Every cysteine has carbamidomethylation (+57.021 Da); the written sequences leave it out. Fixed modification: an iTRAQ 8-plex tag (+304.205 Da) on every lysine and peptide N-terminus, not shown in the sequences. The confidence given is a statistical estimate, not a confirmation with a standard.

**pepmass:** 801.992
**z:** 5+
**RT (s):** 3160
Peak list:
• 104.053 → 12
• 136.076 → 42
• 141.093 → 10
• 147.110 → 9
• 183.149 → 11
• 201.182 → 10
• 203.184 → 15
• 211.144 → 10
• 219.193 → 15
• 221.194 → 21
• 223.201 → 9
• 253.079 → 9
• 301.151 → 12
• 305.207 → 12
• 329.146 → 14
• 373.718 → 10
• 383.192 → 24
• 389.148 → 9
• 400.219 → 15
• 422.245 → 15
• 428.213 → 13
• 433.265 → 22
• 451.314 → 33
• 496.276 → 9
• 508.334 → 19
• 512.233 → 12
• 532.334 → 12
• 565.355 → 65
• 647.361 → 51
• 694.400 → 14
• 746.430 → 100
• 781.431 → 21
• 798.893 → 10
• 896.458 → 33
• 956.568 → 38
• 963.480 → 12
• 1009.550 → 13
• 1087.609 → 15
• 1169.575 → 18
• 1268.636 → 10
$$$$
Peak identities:
  451.31 y1 +K
  508.33 y2 +G
  565.36 y3 +G
  694.40 y4 +E
  781.43 y5 +S
  896.46 y6 +D
  1009.55 y7 +I
  1169.58 y8 +C
  1268.64 y9 +V
  798.89 y13^2
  433.27 b1 +Q
  532.33 b2 +V
  647.36 b3 +D
  746.43 b4 +V
  956.57 b6 +PI
  1087.61 b7 +M
  496.28 y7-H2O^2
  183.15 int(PI-CO)
  211.14 int(PI)
  329.15 int(VGN[+0.9840]G)
  389.15 int(CID)
  104.05 immonium M
  136.08 immonium Y
Shortlist:
1. QVDVPIMTNDDCN[+0.9840]AVYGIVGN[+0.9840]GVVCIDSEGGK (30%)
2. QVDVPIMTN[+0.9840]DDCNAVYGIVGN[+0.9840]GVVCIDSEGGK (30%)
3. QVDVPIMTNDDCNAVYGIVGN[+0.9840]GVVCIDSEGGK at M+1 (20%)
4. another sequence or form (20%)
Organism: Penaeus vannamei
Precursor neutral mass: 4004.924 Da

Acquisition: The material is from Penaeus vannamei. The protein sample was treated with trypsin for digestion. The measurements were made on Q Exactive HF.